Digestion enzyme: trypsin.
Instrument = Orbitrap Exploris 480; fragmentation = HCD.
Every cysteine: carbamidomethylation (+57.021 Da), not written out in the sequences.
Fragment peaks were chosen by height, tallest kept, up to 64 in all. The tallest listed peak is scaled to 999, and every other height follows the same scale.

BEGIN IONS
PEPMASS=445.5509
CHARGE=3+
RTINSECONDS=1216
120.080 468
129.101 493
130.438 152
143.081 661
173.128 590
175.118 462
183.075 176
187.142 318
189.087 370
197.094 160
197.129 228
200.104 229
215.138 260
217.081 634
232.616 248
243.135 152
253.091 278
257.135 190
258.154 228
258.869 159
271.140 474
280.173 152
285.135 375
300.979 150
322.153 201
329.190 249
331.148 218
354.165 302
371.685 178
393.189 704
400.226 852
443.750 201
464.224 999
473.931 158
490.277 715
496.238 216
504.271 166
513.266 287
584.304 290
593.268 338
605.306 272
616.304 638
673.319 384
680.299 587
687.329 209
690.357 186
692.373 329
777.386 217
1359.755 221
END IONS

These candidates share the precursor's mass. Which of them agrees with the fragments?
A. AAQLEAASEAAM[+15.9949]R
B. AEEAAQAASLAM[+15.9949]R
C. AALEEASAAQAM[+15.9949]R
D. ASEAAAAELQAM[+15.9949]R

The answer is AAQLEAASEAAM[+15.9949]R, option A. Matches among the b and y ions: 11 for A, 3 for B, 4 for C and 3 for D.

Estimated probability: 0.99
Identified fragments: 143.081 = b2; 175.118 = y1; 232.616 = y4^2; 258.154 = y2-CH4SO; 271.140 = b3; 322.153 = y2; 329.190 = y3-CH4SO; 393.189 = y3; 400.226 = y4-CH4SO; 464.224 = y4; 496.238 = b5-NH3; 513.266 = b5; 584.304 = b6; 593.268 = y5; 616.304 = y6-CH4SO; 680.299 = y6